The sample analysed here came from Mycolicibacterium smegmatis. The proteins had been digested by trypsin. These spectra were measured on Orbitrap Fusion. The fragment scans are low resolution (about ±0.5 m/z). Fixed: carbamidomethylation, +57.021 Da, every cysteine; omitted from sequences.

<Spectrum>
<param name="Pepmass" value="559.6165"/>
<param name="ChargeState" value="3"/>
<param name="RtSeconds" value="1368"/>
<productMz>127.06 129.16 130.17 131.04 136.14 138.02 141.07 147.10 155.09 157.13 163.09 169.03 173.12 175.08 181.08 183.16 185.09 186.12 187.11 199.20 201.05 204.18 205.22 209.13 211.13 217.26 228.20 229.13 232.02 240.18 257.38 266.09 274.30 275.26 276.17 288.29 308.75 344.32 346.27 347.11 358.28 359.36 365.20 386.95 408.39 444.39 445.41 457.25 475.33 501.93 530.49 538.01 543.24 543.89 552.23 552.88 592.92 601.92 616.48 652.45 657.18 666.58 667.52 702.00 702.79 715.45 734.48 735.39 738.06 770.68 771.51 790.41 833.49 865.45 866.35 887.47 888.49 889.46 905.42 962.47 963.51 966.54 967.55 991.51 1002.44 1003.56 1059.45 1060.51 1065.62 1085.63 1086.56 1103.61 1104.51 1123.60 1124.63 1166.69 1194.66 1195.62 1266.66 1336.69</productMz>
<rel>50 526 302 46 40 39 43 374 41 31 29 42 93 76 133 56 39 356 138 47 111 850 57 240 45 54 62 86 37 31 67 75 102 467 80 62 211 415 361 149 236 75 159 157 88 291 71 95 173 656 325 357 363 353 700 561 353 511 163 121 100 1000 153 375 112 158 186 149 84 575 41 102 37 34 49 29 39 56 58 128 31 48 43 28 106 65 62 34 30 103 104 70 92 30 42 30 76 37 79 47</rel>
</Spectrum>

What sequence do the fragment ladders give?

Taking the precursor at m/z 559.6165 with its charge of 3+, we get a neutral mass of 1675.828 Da.

Take water plus a proton (19.018) as the start and read the y series from the C-terminus:
y1 147.10: +128.08 = K/Q
y2 204.18: +57.08 = G
y3 275.26: +71.08 = A
y4 346.27: +71.01 = A
y5 475.33: +129.06 = E
y? 790.41: +315.08 = a gap consistent with E + W
y? 905.42: +115.01 = D
y? 962.47: +57.05 = G
Subtracting the last y ion from MH+: 714.36 = a gap that this step does not resolve

b series, read from the N-terminus, beginning at a proton (1.007):
b2 209.13: +208.12 = a gap consistent with A + H
b3 365.20: +156.07 = R
b? 616.48: +251.28 = a gap consistent with H + N
b? 715.45: +98.97 = V
b? 887.47: +172.02 = a gap consistent with A + T, or D + G
b? 1002.44: +114.97 = D
b? 1103.61: +101.17 = T

Between the cleavages of b 1103.61 and y 475.33, by the precursor mass: 98.90 = V

Result: (208.12 Da)R(251.28 Da)VGDDTVEAAG(K/Q), incomplete where a mass is shown.

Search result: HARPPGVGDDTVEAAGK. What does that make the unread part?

- HA: calculated 208.096, observed 208.12
- PPG: calculated 251.127, observed 251.28
Calculated mass 1675.828 Da; observed 1675.828 Da.

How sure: 99%
Fragment ions:
129.16  y1-H2O
147.10  y1
181.08  a2
183.16  b3++
186.12  y2-H2O
204.18  y2
209.13  b2
275.26  y3
308.75  b6++
346.27  y4
358.28  b7++
365.20  b3
386.95  b8++ or y8-H2O++
444.39  b9++ or y9-H2O++
457.25  y5-H2O
475.33  y5
501.93  b10++
552.23  b11++
592.92  b12-H2O++
601.92  b12++
616.48  b6
666.58  b13++
702.00  b14++
715.45  b7
770.68  y16++
790.41  y8
887.47  b9
905.42  y9
962.47  y10
963.51  y10 M+1
1002.44  b10
1003.56  b10 M+1
1085.63  b11-H2O
1086.56  b11-NH3
1103.61  b11